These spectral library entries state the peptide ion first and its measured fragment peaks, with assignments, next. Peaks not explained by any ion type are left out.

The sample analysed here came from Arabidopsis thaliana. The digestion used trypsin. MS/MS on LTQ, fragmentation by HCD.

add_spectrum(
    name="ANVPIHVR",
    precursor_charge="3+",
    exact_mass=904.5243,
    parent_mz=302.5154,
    msms={110.071: (100, "imm(H)"), 158.092: (2, "a2"), 169.061: (3, "b2-17"), 169.133: (2, "internal VP-28"), 175.119: (11, "y1"), 183.149: (6, "internal PI-28"), 186.087: (3, "b2"), 197.128: (1, "internal VP"), 206.127: (2, "y3(2+)"), 211.143: (1, "internal PI"), 262.667: (2, "y4(2+)"), 274.187: (3, "y2"), 311.194: (10, "y5(2+)"), 409.239: (3, "y7-17(2+)"), 411.245: (11, "y3"), 524.328: (8, "y4"), 621.382: (11, "y5")}
)
Reliability: high, 99%